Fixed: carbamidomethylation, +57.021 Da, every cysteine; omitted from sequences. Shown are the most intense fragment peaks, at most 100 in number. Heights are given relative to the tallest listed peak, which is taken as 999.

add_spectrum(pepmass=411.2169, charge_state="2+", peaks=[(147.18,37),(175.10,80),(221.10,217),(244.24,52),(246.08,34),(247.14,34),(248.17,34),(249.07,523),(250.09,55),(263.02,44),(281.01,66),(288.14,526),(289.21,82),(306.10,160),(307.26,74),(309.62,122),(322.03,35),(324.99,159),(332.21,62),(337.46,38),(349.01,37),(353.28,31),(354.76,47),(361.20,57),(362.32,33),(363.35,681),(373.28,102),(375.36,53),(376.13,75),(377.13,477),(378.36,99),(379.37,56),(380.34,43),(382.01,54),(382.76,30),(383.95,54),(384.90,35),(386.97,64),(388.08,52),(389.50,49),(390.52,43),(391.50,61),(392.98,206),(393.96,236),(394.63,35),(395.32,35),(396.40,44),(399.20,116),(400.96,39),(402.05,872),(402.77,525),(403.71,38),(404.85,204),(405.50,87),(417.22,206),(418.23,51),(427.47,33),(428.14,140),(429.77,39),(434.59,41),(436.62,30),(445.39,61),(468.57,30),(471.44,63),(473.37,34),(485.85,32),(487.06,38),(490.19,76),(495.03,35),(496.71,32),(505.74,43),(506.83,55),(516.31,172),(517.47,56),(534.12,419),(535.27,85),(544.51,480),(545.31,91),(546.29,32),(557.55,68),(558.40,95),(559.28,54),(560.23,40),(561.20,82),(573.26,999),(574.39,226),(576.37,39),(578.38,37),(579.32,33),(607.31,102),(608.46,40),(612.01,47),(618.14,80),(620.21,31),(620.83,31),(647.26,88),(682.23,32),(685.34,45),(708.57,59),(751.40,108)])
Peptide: (pyro)-QHGVEIR (secure)
Chemical formula: C35H56N12O11
Monoisotopic mass: 820.4192 Da
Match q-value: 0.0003
Taxon: Ceratopteris richardii
Neutral mass: 820.419 Da
Peak labels: y1 (175.10) | a2 (221.10) | b2 (249.07) | y2 (288.14) | b3 (306.10) | y3-H2O (399.20) | precursor-H2O^2+ (402.05) | y3 (417.22) | y3 13C (418.23) | y4 (516.31) | y4 13C (517.47) | b5 (534.12) | b5 13C (535.27) | y5 (573.26) | y5 13C (574.39) | b6 (647.26)

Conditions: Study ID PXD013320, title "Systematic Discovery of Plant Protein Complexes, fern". The sample is from Ceratopteris richardii. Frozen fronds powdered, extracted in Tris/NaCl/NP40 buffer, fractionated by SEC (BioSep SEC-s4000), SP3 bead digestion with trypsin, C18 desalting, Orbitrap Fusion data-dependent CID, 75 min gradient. Conditions of this sample: run type: fraction series; material: frond extract; extract: native extract, size exclusion chromatography. The proteins had been digested by trypsin. Measured on Orbitrap Fusion. Expect fragment mass errors of up to 0.5 m/z.